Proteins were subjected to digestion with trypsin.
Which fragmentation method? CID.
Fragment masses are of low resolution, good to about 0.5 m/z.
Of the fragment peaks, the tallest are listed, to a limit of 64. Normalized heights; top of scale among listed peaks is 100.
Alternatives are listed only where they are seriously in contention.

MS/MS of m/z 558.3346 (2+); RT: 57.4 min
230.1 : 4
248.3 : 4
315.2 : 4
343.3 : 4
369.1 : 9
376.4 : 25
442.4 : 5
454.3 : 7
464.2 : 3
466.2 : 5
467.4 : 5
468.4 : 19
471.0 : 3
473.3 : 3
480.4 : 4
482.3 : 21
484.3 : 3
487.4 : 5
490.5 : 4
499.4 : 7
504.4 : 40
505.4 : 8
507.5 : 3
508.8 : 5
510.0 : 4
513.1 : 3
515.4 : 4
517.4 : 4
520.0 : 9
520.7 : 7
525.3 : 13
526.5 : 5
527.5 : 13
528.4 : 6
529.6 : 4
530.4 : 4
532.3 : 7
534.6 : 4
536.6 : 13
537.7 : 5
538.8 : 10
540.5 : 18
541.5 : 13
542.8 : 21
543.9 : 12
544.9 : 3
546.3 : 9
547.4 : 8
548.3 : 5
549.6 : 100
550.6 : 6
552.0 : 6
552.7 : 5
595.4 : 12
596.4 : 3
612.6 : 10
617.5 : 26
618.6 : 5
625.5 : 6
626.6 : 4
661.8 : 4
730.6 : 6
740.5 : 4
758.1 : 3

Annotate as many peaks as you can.
376.4 -> y1+ | 504.4 -> y2+ | 617.5 -> y3+ | 730.6 -> y4+ | 315.2 -> b3+ | 499.4 -> b5+ | 612.6 -> b6+ | 740.5 -> b7+ | 487.4 -> y2-NH3+ | 482.3 -> b5-NH3+ | 595.4 -> b6-NH3+ | 549.6 -> p-H2O++ | 505.4 -> y2+ iso1 | 596.4 -> b6-NH3+ iso1 | 618.6 -> y3+ iso1

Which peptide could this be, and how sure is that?
QGEALLQK[TMT6plex] (confidence 0.99)

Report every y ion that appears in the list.
y1, y2, y3 and y4.